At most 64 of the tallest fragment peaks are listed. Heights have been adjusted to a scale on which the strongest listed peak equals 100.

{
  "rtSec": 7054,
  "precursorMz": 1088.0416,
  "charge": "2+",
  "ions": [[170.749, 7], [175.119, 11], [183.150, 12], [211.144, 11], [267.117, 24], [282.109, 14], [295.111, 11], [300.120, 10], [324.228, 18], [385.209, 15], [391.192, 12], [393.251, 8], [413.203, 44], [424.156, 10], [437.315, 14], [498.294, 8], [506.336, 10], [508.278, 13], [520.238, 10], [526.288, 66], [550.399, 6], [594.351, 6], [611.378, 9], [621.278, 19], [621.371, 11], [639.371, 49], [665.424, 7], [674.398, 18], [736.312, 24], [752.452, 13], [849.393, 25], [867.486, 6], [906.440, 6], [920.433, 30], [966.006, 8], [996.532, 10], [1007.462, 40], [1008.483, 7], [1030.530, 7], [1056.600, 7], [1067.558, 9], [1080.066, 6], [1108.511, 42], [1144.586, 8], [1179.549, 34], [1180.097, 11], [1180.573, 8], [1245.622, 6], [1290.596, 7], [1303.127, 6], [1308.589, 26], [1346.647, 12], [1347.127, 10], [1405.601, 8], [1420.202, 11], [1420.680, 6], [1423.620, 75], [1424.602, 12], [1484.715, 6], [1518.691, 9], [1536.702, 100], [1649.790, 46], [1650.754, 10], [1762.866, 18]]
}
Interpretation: DSPILILDEATSALDTESER
Estimated confidence: confident
Modified residues: none
Precursor mass error: +4.4 ppm
Share of listed intensity explained: 79%
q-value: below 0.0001
Protein's organism: Escherichia coli
Measured neutral mass: 2174.069 Da
Stretches of unproven order: S2-P3, S18-E19
Peak labels:
ion	m/z
y14	1536.702
y13	1423.620
b5	526.288
b6	639.371
y15	1649.790
b4	413.203
y10	1108.511
y9	1007.462
y11	1179.549
y8	920.433
y12	1308.589
y7	849.393
y6	736.312
y5	621.278
y16	1762.866
int(PIL)	324.228
a4	385.209
b3-H2O	282.109
int(PILI)	437.315
b5-H2O	508.278
b7	752.452
int(PI-CO)	183.150
y3	391.192
y1	175.119
int(PI)	211.144
b6-H2O	621.371
b3	300.120
y4	520.238
b9	996.532
y14-H2O	1518.691
b10	1067.558
a6	611.378
a5	498.294
y13-H2O	1405.601
int(PILILD)	665.424
y12-H2O	1290.596
y19++	1030.530
b8	867.486
int(PILIL)	550.399

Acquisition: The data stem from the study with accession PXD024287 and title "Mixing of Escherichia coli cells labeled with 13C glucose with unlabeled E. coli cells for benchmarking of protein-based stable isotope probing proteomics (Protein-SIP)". Material from Escherichia coli was analysed. Sample conditions: strain: K-12; material: cell pellet; medium: M9 minimal medium with glucose. Proteins were proteolysed with trypsin. Instrument: Q Exactive Plus (fragmentation by HCD).